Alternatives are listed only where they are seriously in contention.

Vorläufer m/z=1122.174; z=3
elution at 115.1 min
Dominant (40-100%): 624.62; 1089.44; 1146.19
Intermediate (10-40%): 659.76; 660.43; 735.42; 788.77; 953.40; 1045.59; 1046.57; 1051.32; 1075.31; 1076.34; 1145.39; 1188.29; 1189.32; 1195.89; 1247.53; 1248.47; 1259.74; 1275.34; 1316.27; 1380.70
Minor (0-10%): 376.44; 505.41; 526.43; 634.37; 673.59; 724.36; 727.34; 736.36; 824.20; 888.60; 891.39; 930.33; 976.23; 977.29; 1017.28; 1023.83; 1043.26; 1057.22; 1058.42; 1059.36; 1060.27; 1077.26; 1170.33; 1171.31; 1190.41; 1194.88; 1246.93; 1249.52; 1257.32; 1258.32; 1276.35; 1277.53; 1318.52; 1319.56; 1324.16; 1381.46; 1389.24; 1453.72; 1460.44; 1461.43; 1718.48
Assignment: GGSEEEEEEVLSGQEEAQEAPVC(cam)GVTEEK(tmt)
Confidence: very high, 99%
Also possible: none
PTMs: carbamidomethylation on C23 and a TMT 6/10/11-plex tag on K29
Theoretical neutral mass: 3363.4987 Da
Cleavages seen: 18 of 28
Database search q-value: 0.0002
Protein: Transmembrane protein 119 (Tmem119, Q8R138)
Residues: 197-225
Organism: Mus musculus
Order not fixed by the main ion series: G1-E7, G13-Q14, P21-V22, G24-V25, E28-K29
Peak labels: 1089.44 y18++, 624.62 y9++, 1188.29 b11, 1247.53 y9, 1045.59 y17++, 1075.31 b10, 1145.39 y19++, 1189.32 b11 M+1, 735.42 y4, 1248.47 y9 M+1, 953.40 y15++, 1275.34 b12, 1076.34 b10 M+1, 1259.74 y21++, 659.76 y10++, 1051.32 y7, 788.77 y12++, 1318.52 y10, 1276.35 b12 M+1, 891.39 y6, 505.41 y2, 888.60 y14++, 1057.22 b10-H2O, 976.23 b9, 1170.33 b11-H2O, 1460.44 b14, 736.36 y4 M+1, 1023.83 b19++, 1194.88 y20++, 1319.56 y10 M+1, 1059.36 b20++, 1324.16 y22++, 1461.43 b14 M+1, 1171.31 b11-H2O M+1, 634.37 y3, 977.29 b9 M+1, 724.36 y11++, 1718.48 b16, 1058.42 b10-H2O M+1

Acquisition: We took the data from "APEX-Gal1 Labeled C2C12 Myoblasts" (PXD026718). The sample was obtained from Mus musculus. Recorded for this sample: strain: C2C12; material: myoblast cells; treatment: APEX-galectin-1 proximity labeling; extract: streptavidin enrichment of biotinylated proteins. The protease used was trypsin. Spectra from Orbitrap Fusion, fragmentation method CID. MS2 resolution: low (0.5 m/z tolerance).